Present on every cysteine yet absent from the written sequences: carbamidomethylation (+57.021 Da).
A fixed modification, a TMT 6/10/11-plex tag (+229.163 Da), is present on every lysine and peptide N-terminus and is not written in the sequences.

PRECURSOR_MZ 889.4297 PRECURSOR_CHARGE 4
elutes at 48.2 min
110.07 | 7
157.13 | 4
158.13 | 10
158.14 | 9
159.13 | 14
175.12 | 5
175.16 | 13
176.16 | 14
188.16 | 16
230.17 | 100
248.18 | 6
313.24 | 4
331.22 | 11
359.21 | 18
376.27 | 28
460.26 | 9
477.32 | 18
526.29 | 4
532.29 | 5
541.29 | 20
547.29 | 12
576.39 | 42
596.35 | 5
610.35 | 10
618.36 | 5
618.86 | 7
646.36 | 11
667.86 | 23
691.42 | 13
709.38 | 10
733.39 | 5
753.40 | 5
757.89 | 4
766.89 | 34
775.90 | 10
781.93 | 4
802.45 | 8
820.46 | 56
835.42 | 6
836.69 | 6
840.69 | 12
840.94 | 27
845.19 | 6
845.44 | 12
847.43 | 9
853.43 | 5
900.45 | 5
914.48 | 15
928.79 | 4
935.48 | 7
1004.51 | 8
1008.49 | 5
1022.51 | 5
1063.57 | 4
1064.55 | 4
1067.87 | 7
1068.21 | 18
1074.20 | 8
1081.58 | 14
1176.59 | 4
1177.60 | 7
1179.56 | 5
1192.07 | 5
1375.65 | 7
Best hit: ETSVSKEDT[Phospho]DHEEKAS[Phospho]NEDVTK
How sure: 0.99
Next best: none
PTMs: phosphorylation on T9 and phosphorylation on S16
Molecular formula: C131[13C]16H242N32[15N]4O60P2
Precursor mass error: +0.3 ppm
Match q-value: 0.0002
Protein: PC4 and SFRS1-interacting protein (PSIP1, O75475)
Residues: 114-135
Organism: Homo sapiens
Order not shown by the fragments: K6-E7, T9-K14, A15-N17
Peaks accounted for: imm. H = 110.07, intact tag = 230.17, a1 = 331.22, b1 = 359.21, y1 = 376.27, b2 = 460.26, y2 = 477.32, b3 = 547.29, y3 = 576.39, b7++ = 610.35, a4 = 618.36, b4 = 646.36, b8++ = 667.86, y4 = 691.42, b9-H3PO4++ = 709.38, b5 = 733.39, int(HEEK) = 753.40, b10-H3PO4++ = 766.89, y5-H2O = 802.45, y5 = 820.46, b11-H3PO4++ = 835.42, b14++ = 1192.07

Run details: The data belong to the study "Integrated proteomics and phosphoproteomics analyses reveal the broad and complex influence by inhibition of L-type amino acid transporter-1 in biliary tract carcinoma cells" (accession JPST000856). The biological material was derived from Homo sapiens. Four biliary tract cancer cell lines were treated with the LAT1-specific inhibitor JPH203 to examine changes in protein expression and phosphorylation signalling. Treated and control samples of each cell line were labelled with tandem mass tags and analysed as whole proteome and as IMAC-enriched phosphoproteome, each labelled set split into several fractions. Digestion: trypsin. Spectrometer: Q Exactive.